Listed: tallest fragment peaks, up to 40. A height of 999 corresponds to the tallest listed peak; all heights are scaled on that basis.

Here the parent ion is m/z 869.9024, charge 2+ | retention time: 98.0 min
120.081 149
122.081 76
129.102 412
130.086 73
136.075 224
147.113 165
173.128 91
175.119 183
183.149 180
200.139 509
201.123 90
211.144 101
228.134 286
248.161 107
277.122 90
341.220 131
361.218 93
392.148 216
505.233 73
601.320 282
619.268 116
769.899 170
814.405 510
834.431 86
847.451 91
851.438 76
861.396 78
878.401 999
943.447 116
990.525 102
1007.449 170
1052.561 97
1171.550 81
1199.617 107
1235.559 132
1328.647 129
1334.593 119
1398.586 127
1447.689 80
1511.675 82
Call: NILM(+31.99)DLEP(+15.99)GTMDSVR (possible, 45%); NILM(+31.99)DLEPGTM(+15.99)DSVR (possible, 45%)
Neutral mass: 1737.790 Da
Fragment annotation, taking the likeliest candidate: 175.12 = y1, 361.22 = y3, 878.40 = y8, 1007.45 = y9, 1235.56 = y11, 1398.59 = y12, 1511.68 = y13, 228.13 = b2, 341.22 = b3, 619.27 = b5, 861.40 = b7, 200.14 = a2, 277.12 = int. LM(+31.99), 392.15 = int. LM(+31.99)D, 505.23 = int. ILM(+31.99)D

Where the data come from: Recorded for this sample: method: Q Exactive HF. Enzyme: trypsin. Peptides were fragmented with HCD.